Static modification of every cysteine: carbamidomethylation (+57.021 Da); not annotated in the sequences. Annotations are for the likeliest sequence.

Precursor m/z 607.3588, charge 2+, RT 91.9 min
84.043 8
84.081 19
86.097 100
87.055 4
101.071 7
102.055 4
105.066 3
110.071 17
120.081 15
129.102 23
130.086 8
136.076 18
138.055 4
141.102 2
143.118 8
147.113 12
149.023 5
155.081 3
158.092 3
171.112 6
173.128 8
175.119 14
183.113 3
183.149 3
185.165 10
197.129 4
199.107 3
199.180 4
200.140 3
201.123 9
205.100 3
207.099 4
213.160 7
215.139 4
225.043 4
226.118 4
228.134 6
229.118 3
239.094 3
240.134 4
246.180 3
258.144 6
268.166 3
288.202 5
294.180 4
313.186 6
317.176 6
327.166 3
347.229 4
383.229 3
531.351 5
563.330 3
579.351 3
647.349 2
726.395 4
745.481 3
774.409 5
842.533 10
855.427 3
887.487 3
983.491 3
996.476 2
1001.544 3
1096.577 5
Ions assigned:
- imm(L/I), 86.097
- y1-H2O, 129.102
- imm(K-NH3), 84.081
- y1, 147.113
- y8, 842.533
- y1-NH3, 130.086
- b3, 258.144
- y5, 531.351
- imm(N), 87.055
- y3, 347.229
- b3-H2O, 240.134
- internal PTIA, 383.229
- y7, 745.481
- y2, 246.180
Putative peptide: SGINPTIALTVK
Chance of being right: 0.90
Formula: C54H96N14O17 | Theoretical neutral mass: 1212.7078 Da | Explained intensity: 44% | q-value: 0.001 | Peptide ends: one end was not made by the enzyme

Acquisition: Sample species: Schistosoma mansoni. Sample details: material: male head; time: adult, 45 days after mouse infection; sex: male. The peptides result from digestion with trypsin.